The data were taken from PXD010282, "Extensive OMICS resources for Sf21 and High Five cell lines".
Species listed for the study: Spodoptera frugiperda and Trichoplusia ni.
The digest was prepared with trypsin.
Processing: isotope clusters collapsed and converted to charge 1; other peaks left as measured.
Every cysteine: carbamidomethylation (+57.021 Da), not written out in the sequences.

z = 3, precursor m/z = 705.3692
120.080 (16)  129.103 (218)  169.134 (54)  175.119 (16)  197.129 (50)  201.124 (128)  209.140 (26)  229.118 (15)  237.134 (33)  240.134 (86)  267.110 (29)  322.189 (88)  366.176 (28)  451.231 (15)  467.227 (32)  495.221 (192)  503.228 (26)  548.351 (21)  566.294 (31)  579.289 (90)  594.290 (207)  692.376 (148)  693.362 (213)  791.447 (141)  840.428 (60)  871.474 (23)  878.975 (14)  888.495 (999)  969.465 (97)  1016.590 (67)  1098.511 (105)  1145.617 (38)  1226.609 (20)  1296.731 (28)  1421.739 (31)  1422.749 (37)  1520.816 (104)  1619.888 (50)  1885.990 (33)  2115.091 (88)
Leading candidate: DIEHVVFEEKPVIQEFR (almost certain, 99%)
Calculated mass: 2113.0844 Da
Precursor error: +0.6 ppm
Source protein: Uncharacterized protein LOC113494126 isoform X1 (LOC113494126, A0A7E5VIJ3)
Protein's organism: Trichoplusia ni
Fragment assignments:
120.080,immonium F
169.134,internal-PV-CO
175.119,y1
197.129,internal-PV
201.124,a2
209.140,internal-HV-CO
229.118,b2
237.134,internal-HV
267.110,internal-EH
322.189,y2
366.176,internal-EHV
451.231,y3
467.227,a4
495.221,b4
566.294,a5
579.289,y4
594.290,b5
692.376,y5
693.362,b6
791.447,y6
840.428,b7
871.474,y7-NH3
878.975,y14++
888.495,y7
969.465,b8
1016.590,y8
1098.511,b9
1226.609,b10
1421.739,y11
1422.749,y11 isotope
1520.816,y12
1619.888,y13
1885.990,y15